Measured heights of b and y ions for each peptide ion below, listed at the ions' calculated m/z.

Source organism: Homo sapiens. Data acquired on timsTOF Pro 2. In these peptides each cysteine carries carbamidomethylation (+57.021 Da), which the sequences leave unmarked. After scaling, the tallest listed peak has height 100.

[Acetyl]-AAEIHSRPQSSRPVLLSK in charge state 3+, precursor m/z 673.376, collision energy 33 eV
Peak: 314.135 / 64 b3+
Peak: 347.229 / 21 y3+
Peak: 404.209 / 100 b7++
Peak: 564.278 / 18 b5+
Peak: 606.359 / 80 y11++
Peak: 681.847 / 27 b12++
Peak: 727.926 / 47 y13++
Peak: 796.455 / 29 y14++
Peak: 807.411 / 9 b7+
Peak: 836.450 / 57 b15++
Peak: 852.997 / 52 y15++
Peak: 892.992 / 16 b16++
Peak: 917.518 / 50 y16++
Peak: 953.037 / 26 y17++
Peak: 1211.711 / 12 y11+

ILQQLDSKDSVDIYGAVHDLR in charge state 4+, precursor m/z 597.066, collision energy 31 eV
Peak: 540.289 / 100 y4+
Peak: 671.846 / 95 b12++
Peak: 672.849 / 67 y12++
Peak: 710.394 / 24 y6+
Peak: 767.416 / 64 y7+
Peak: 930.479 / 52 y8+
Peak: 1344.691 / 90 y12+

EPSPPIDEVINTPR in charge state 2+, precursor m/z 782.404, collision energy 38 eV
Peak: 272.172 / 25 y2+
Peak: 314.135 / 68 b3+
Peak: 373.219 / 25 y3+
Peak: 487.262 / 10 y4+
Peak: 508.240 / 10 b5+
Peak: 600.346 / 60 y5+
Peak: 621.324 / 26 b6+
Peak: 699.415 / 25 y6+
Peak: 828.457 / 88 y7+
Peak: 943.484 / 91 y8+
Peak: 1056.568 / 28 y9+
Peak: 1153.621 / 100 y10+
Peak: 1250.674 / 29 y11+
Peak: 1337.706 / 43 y12+

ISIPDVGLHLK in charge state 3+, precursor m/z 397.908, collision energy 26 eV
Peak: 260.197 / 54 y2+
Peak: 397.256 / 100 y3+
Peak: 439.758 / 44 y8++
Peak: 567.361 / 52 y5+
Peak: 666.430 / 23 y6+
Peak: 781.457 / 28 y7+
Peak: 878.509 / 21 y8+

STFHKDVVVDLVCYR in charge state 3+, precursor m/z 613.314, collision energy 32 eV
Peak: 358.672 / 34 b6++
Peak: 408.206 / 70 b7++
Peak: 457.740 / 70 b8++
Peak: 473.214 / 82 b4+
Peak: 498.213 / 75 y3+
Peak: 507.274 / 37 b9++
Peak: 597.281 / 96 y4+
Peak: 601.309 / 46 b5+
Peak: 683.363 / 66 y11++
Peak: 710.365 / 20 y5+
Peak: 716.336 / 41 b6+
Peak: 815.405 / 37 b7+
Peak: 825.392 / 76 y6+
Peak: 914.473 / 51 b8+
Peak: 924.461 / 100 y7+
Peak: 1023.529 / 14 y8+
Peak: 1128.568 / 14 b10+

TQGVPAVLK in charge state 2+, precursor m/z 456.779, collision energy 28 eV
Peak: 287.135 / 43 b3+
Peak: 430.302 / 94 y4+
Peak: 527.355 / 34 y5+
Peak: 554.293 / 29 b6+
Peak: 626.424 / 100 y6+

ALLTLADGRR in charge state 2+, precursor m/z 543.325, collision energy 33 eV
Peak: 331.220 / 71 y2+
Peak: 388.242 / 21 y3+
Peak: 399.260 / 18 b4+
Peak: 503.268 / 96 y4+
Peak: 574.306 / 100 y5+
Peak: 788.437 / 18 y7+

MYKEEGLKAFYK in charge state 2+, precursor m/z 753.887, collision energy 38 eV
Peak: 295.111 / 32 b2+
Peak: 310.176 / 78 y2+
Peak: 423.206 / 49 b3+
Peak: 457.245 / 27 y3+
Peak: 528.282 / 100 y4+
Peak: 552.249 / 56 b4+
Peak: 656.377 / 14 y5+
Peak: 681.291 / 28 b5+
Peak: 738.313 / 49 b6+
Peak: 826.482 / 81 y7+
Peak: 851.397 / 13 b7+
Peak: 955.525 / 69 y8+
Peak: 979.492 / 13 b8+
Peak: 1050.529 / 13 b9+
Peak: 1084.567 / 31 y9+
Peak: 1197.597 / 28 b10+
Peak: 1212.662 / 13 y10+
Peak: 1360.661 / 14 b11+

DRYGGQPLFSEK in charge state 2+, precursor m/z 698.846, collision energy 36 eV
Peak: 276.155 / 43 y2+
Peak: 363.187 / 97 y3+
Peak: 549.242 / 100 b5+
Peak: 677.300 / 36 b6+
Peak: 720.393 / 41 y6+
Peak: 887.437 / 69 b8+
Peak: 1250.580 / 38 b11+

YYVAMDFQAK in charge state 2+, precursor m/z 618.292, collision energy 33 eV
Peak: 327.134 / 50 b2+
Peak: 346.208 / 27 y3+
Peak: 426.202 / 22 b3+
Peak: 493.277 / 34 y4+
Peak: 608.304 / 48 y5+
Peak: 739.344 / 27 y6+
Peak: 810.381 / 22 y7+
Peak: 909.450 / 100 y8+
Peak: 1072.513 / 46 y9+

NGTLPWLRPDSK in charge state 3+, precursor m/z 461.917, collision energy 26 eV
Peak: 499.775 / 85 y8++
Peak: 602.326 / 57 y5+
Peak: 715.410 / 80 y6+
Peak: 901.489 / 100 y7+
Peak: 998.542 / 22 y8+